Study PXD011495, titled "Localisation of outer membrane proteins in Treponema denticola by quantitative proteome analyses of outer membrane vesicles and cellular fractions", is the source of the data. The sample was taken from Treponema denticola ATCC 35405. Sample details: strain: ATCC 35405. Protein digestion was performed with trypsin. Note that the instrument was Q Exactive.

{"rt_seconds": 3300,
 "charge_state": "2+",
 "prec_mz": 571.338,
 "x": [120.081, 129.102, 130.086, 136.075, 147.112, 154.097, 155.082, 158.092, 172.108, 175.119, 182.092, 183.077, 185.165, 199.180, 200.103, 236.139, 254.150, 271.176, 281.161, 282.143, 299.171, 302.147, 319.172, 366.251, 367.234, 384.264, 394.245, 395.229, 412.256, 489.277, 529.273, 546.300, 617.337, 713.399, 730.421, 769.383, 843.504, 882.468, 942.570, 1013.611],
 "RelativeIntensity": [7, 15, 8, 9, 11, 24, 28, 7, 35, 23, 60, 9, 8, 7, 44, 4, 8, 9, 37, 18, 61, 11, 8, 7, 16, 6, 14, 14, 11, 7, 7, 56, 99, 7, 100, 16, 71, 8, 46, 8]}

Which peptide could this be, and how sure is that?
- QAVILAGGLGSR - confident, 99%

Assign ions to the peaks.
175.119 y1+; 319.172 y3+; 489.277 y5+; 546.300 y6+; 617.337 y7+; 730.421 y8+; 843.504 y9+; 942.570 y10+; 1013.611 y11+; 200.103 b2+; 299.171 b3+; 412.256 b4+; 158.092 y1-NH3+; 302.147 y3-NH3+; 529.273 y6-NH3+; 713.399 y8-NH3+; 182.092 b2-H2O+; 183.077 b2-NH3+; 281.161 b3-H2O+; 282.143 b3-NH3+; 394.245 b4-H2O+; 395.229 b4-NH3+; 172.108 a2+; 271.176 a3+; 384.264 a4+

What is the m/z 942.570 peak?
The ion y10+ accounts for m/z 942.570: the last 10 residues (VILAGGLGSR), charge 1+.